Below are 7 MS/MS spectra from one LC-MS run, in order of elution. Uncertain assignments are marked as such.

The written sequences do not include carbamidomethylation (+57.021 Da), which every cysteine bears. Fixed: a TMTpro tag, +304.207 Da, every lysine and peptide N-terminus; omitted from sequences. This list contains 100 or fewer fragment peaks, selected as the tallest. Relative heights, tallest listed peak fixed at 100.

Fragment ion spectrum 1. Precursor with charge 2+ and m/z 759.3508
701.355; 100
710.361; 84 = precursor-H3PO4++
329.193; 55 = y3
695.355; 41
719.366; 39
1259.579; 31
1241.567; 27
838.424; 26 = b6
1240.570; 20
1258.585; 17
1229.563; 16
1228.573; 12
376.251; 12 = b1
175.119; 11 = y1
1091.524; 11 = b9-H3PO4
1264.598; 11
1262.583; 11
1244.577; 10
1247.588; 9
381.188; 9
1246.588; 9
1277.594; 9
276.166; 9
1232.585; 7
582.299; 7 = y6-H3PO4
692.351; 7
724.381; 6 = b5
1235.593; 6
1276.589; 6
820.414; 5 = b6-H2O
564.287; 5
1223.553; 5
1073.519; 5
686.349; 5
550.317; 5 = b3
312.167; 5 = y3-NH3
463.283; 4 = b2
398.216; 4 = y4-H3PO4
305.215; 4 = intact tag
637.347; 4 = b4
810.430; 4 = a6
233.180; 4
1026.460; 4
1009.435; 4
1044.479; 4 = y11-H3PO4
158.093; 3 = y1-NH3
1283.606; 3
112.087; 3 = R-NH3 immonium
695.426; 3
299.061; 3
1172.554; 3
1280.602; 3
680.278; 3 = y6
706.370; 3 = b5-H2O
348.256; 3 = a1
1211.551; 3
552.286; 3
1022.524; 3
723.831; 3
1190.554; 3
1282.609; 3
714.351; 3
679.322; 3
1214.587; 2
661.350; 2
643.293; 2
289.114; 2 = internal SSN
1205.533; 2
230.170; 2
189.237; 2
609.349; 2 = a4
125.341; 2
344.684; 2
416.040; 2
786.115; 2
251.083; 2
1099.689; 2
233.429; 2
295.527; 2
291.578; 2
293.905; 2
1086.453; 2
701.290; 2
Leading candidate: ASSSSNPSS(ph)PGR [0.98]
Modified residues: phosphorylation on S9 | Formula: C51[13C]7H98N17[15N]2O26P | Calculated monoisotopic mass: 1516.6844 Da

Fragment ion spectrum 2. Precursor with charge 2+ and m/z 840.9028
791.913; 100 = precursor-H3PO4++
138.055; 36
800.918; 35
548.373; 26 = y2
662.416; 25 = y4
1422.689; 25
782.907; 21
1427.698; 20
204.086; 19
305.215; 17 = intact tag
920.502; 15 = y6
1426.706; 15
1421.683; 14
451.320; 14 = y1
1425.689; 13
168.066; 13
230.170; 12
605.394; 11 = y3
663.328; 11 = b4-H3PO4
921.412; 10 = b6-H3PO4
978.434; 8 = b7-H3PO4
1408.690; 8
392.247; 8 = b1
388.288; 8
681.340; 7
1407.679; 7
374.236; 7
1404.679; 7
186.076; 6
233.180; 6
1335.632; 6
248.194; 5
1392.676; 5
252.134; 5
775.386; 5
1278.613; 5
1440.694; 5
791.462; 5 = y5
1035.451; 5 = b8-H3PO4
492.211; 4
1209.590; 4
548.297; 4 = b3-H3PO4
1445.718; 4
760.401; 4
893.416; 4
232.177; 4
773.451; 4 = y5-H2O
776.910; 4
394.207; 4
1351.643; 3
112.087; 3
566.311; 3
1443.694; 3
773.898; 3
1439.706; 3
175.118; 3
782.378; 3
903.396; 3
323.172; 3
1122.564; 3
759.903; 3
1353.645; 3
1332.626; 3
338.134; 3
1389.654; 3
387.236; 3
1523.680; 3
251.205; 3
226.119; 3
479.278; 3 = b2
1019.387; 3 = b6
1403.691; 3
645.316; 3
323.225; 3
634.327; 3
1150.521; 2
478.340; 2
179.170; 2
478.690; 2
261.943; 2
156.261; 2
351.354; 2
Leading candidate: SSS(ph)DEEGGPK [0.55]; else S(ph)SSDEEGGPK [0.30]; else SS(ph)SDEEGGPK [0.10]

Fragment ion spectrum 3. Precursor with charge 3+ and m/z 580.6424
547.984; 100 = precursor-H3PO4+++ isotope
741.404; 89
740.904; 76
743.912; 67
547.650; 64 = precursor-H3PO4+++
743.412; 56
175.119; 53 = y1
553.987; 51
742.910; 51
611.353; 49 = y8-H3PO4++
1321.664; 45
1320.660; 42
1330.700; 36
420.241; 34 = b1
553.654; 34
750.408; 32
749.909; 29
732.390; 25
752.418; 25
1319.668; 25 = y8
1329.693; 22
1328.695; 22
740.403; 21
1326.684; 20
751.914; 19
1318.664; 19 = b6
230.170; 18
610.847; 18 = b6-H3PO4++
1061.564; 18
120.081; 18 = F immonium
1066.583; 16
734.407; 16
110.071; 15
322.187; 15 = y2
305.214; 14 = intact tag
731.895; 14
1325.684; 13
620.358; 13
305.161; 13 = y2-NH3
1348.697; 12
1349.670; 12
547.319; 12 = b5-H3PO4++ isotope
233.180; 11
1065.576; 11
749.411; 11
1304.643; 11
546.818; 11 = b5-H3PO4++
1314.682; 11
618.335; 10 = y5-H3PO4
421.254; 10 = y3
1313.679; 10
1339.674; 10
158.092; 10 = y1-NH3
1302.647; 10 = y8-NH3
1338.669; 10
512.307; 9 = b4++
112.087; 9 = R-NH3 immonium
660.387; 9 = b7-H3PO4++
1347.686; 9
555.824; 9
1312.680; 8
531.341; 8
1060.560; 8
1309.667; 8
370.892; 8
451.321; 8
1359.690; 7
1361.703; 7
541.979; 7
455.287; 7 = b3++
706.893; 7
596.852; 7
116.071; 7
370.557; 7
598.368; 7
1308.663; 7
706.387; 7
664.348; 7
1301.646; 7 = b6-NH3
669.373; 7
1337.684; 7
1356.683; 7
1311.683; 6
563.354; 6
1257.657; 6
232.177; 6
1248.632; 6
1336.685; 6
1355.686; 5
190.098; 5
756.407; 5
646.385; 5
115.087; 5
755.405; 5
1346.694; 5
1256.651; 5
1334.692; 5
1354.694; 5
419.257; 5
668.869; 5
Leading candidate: DGKNS(ph)QVFR as its M+1 isotope [0.99]
Modified residues: phosphorylation on S5 | Formula: C60[13C]14H122N17[15N]4O24P | Calculated monoisotopic mass: 1737.9060 Da

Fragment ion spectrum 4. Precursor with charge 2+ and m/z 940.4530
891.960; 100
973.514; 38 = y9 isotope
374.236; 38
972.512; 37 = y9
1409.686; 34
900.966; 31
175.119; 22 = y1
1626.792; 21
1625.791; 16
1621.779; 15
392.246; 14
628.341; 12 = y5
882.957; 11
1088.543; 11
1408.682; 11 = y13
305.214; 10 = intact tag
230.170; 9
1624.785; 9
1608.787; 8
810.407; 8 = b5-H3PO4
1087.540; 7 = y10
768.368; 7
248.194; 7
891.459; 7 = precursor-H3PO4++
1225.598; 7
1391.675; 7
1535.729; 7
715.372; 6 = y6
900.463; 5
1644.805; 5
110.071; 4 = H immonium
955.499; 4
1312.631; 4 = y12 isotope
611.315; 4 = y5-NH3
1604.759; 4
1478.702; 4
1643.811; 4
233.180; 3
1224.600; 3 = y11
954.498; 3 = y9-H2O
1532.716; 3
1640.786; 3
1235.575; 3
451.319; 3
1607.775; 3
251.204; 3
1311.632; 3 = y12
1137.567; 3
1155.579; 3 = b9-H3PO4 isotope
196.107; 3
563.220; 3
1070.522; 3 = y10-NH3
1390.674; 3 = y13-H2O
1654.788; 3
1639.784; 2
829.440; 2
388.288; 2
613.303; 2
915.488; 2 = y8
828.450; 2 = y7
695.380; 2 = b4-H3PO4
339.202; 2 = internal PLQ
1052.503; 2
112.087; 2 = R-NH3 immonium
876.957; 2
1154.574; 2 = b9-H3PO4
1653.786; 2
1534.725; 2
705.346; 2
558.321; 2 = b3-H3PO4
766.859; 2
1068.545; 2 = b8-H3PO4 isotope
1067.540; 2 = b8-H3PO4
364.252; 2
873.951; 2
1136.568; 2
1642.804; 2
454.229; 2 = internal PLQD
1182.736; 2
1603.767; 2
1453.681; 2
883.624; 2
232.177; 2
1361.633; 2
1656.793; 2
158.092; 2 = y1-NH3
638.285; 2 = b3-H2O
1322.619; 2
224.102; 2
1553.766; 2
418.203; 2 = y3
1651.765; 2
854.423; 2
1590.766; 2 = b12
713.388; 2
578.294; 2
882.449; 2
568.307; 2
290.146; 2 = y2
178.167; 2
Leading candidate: S(ph)PSHDGSLSPLQDR [0.99]
Modified residues: phosphorylation on S1 | Formula: C69[13C]7H124N21[15N]2O30P | Calculated monoisotopic mass: 1878.8798 Da

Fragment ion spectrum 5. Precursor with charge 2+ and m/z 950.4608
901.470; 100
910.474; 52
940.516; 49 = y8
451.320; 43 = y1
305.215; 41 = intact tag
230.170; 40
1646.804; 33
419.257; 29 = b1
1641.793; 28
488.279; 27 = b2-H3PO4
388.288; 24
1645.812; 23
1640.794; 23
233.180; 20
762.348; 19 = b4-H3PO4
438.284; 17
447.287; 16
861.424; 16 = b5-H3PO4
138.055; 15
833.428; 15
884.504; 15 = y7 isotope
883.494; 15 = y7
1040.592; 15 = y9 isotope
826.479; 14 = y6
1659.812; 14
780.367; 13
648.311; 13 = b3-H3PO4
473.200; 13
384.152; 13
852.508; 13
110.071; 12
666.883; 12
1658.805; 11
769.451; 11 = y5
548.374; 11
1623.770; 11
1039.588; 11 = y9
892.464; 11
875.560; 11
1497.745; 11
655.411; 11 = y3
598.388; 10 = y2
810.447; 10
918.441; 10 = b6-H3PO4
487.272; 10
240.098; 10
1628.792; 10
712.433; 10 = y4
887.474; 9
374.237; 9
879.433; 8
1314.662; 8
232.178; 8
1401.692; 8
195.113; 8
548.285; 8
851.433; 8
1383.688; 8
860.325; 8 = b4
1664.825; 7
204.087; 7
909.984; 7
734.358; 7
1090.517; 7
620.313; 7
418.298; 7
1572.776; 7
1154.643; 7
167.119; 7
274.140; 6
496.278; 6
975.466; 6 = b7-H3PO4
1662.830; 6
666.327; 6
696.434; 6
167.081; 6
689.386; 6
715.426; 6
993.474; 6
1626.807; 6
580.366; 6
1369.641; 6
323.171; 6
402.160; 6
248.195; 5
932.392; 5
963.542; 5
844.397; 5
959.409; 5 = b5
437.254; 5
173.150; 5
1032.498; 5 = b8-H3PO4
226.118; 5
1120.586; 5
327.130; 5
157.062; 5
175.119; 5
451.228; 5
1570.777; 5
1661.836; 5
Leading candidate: NS(ph)CNVGGGGGGFK as its M+1 isotope [0.99]
Modified residues: phosphorylation on S2 | Formula: C64[13C]14H126N19[15N]4O27PS | Calculated monoisotopic mass: 1897.9003 Da

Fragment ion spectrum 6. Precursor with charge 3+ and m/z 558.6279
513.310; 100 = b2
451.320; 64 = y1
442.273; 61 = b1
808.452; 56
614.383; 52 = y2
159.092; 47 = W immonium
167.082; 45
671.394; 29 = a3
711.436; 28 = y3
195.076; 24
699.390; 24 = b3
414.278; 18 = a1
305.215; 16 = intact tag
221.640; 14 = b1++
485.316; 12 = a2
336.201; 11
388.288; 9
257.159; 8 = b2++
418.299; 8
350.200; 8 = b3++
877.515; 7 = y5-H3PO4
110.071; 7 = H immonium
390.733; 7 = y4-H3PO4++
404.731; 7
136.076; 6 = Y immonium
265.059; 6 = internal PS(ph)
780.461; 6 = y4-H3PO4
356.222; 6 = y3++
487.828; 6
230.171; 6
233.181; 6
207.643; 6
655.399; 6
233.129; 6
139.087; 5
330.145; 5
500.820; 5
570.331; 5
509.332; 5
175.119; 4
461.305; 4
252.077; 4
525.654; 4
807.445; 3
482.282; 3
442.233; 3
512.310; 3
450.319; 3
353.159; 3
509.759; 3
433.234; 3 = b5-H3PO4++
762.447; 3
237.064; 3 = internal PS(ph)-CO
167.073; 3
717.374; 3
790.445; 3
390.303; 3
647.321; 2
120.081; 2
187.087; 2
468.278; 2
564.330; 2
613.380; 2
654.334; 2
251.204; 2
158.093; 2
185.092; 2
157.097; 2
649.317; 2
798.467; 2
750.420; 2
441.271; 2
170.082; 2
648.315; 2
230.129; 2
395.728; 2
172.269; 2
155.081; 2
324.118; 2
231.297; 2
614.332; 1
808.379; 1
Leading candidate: HAWPS(ph)PYK [0.99]
Modified residues: phosphorylation on S5 | Formula: C64[13C]14H115N14[15N]4O20P | Calculated monoisotopic mass: 1672.8624 Da

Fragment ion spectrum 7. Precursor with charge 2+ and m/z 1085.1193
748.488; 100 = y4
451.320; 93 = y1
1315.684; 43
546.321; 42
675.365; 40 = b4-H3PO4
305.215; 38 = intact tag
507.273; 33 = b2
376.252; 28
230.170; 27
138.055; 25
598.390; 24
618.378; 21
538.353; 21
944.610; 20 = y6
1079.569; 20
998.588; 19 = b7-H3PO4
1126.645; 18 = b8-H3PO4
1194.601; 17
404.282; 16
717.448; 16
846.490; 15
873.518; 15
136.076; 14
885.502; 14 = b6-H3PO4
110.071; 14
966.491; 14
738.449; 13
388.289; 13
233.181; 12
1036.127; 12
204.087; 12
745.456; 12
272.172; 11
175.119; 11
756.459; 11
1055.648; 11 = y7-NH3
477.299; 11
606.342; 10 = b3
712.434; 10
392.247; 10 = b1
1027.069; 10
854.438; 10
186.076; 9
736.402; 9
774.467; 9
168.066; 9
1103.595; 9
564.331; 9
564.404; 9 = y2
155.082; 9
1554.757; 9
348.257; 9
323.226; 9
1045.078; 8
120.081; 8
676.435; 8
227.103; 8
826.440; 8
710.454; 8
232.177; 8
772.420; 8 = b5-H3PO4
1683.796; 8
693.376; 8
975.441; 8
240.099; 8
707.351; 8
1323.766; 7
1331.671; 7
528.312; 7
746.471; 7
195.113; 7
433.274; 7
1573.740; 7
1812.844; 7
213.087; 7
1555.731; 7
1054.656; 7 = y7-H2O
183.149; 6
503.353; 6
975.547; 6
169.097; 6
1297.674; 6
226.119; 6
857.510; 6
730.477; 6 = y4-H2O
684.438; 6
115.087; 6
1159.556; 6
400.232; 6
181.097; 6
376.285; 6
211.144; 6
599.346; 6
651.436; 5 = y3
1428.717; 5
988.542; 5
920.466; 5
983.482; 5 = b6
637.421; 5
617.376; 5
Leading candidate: SDVS(ph)PIIQPVPSIK as its M+1 isotope [0.99]
Modified residues: phosphorylation on S4 | Formula: C83[13C]14H165N18[15N]4O30P | Calculated monoisotopic mass: 2167.2151 Da

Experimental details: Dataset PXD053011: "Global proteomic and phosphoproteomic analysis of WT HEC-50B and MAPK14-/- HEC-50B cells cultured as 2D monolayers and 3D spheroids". Sampled organism(s): Homo sapiens. Conditions of this sample: strain: HEC-50B; material: cells; time: 12 days culture; extract: phosphopeptides (Fe-NTA enrichment); mixed conditions: wild type and MAPK14 knockout, 2D monolayer and 3D spheroid; fraction: 4. Cleavage enzyme: trypsin. MS2 spectra: HCD, acquired on Orbitrap Exploris 480.